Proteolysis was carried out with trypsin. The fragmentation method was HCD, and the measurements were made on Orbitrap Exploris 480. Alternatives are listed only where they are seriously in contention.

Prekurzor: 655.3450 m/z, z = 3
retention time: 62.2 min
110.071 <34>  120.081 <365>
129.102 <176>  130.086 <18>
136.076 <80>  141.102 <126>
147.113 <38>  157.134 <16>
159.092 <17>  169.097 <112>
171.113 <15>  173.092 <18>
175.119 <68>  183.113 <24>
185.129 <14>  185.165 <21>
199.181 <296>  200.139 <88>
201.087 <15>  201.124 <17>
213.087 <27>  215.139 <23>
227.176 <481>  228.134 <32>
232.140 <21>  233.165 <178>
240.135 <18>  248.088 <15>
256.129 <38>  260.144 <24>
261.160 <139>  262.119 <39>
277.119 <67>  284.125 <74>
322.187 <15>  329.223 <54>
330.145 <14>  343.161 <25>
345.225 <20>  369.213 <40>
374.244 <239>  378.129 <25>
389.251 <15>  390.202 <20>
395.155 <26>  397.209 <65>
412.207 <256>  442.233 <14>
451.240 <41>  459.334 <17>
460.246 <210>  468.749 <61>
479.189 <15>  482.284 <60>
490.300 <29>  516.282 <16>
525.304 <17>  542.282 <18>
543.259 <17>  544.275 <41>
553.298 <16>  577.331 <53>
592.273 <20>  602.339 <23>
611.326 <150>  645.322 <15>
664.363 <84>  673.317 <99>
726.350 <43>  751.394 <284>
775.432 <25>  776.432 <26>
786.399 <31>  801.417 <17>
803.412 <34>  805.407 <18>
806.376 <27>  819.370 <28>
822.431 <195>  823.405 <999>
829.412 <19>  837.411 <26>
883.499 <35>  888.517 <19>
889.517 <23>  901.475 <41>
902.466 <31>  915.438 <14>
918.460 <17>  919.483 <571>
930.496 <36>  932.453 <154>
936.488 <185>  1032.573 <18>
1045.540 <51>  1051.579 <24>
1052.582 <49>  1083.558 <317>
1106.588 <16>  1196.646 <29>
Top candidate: MKPDAIFEIPASSSTITR
Confidence: very high, 99%
Lower-ranked matches: none
Modified residues: none; Chemical formula: C86H142N22O28S; Calculated mass: 1963.0085 Da; Explained intensity: 34%; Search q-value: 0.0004; Neutral mass: 1963.013 Da; Residues whose order the peaks leave open: M1-K2, P3-A5, I6-F7, I16-T17
Matched peaks: {"y1": 175.119, "y3": 389.251, "y4": 490.300, "y5": 577.331, "y6": 664.363, "y7": 751.394, "y8": 822.431, "y9": 919.483, "y9++": 460.246, "y10": 1032.573, "b2": 260.144, "b5": 543.259, "b7": 803.412, "b8": 932.453, "b9": 1045.540, "y8-NH3": 805.407, "y9-H2O": 901.475, "y9-NH3": 902.466, "y9-H2O++": 451.240, "int(PAS)": 256.129, "int(PDA)": 284.125, "int(PASS)": 343.161, "int(IPAS)": 369.213, "int(IFE)": 390.202, "int(PDAI)": 397.209, "int(PDAIF)": 544.275, "int(PDAIFE)": 673.317, "immonium F": 120.081}